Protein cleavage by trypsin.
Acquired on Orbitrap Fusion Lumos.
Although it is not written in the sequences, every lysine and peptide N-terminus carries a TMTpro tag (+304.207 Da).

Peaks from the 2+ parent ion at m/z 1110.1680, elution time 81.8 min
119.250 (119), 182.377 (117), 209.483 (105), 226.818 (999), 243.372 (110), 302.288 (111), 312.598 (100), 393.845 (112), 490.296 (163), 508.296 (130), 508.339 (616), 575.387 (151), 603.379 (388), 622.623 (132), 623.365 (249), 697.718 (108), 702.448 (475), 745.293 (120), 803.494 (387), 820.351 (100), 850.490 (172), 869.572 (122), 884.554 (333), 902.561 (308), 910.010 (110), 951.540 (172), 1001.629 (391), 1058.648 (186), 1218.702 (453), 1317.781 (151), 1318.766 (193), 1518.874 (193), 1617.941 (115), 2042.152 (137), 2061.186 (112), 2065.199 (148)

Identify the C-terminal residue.
Lysine, symbol K.

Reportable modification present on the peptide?
No modifications to list.

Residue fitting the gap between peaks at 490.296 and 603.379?
Peak-to-peak difference 113.083; matches leucine or isoleucine (L/I), residue mass 113.084.

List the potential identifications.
{"GQLVTVVGPITGAVDGK": 0.99}

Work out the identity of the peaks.
490.296: b2 | 508.339: y2 | 575.387: a3 | 603.379: b3 | 623.365: y3 | 702.448: b4 | 803.494: b5 | 850.490: y6 | 884.554: b6-H2O | 902.561: b6 | 951.540: y7 | 1001.629: b7 | 1058.648: b8 | 1218.702: y10 | 1317.781: y11

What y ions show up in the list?
y2, y3, y6, y7, y10 and y11.